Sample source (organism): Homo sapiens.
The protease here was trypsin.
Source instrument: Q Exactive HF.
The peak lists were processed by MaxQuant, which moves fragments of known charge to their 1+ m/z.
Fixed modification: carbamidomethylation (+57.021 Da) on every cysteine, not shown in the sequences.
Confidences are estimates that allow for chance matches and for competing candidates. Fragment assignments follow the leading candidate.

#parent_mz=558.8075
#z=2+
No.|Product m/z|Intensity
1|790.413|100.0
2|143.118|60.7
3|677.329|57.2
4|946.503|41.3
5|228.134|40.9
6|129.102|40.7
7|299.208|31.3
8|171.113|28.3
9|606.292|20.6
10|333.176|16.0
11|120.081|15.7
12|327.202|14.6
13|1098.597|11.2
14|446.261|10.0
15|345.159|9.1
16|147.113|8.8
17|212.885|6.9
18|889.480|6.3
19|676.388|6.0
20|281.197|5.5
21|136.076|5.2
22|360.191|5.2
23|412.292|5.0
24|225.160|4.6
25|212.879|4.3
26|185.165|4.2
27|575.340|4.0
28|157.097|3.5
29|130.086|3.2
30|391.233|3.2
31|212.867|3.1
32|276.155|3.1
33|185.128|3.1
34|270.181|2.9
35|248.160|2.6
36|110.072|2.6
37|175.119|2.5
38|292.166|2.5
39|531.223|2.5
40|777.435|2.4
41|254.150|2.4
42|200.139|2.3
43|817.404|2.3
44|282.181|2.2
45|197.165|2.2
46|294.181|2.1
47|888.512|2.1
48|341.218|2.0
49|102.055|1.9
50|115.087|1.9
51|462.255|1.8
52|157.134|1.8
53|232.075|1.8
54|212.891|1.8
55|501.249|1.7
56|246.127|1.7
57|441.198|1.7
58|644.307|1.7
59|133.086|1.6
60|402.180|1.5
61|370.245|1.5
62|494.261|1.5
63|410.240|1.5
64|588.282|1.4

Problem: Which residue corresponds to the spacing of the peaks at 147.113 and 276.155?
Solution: The step is 129.042; glutamate (E) has residue mass 129.043 and matches it.

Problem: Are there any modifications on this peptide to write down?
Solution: No.

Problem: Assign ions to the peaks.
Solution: immonium E 102.055, y1-18 129.102, y1-17 130.086, a2 143.118, y1 147.113, internal GV 157.097, internal IA-28 157.134, b2 171.113, internal IA 185.128, a3 200.139, b3 228.134, internal AC 232.075, internal LGV 270.181, y2 276.155, a4 299.208, b4 327.202, y3 333.176, internal GVIA 341.218, internal IAC 345.159, internal ACIG 402.180, y4 446.261, y5-18 588.282, y5 606.292, y6 677.329, y7 790.413, y8 889.480, y9 946.503

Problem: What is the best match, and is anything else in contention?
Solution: GLGVIACIGEK
How sure: 99%

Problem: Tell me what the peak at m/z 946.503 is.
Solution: m/z 946.503 = y9; the last 9 residues (GVIACIGEK), charge 1+.

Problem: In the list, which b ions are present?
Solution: b2, b3 and b4.

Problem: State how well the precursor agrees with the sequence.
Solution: A theoretical m/z of 558.8077 puts the error at -0.4 ppm.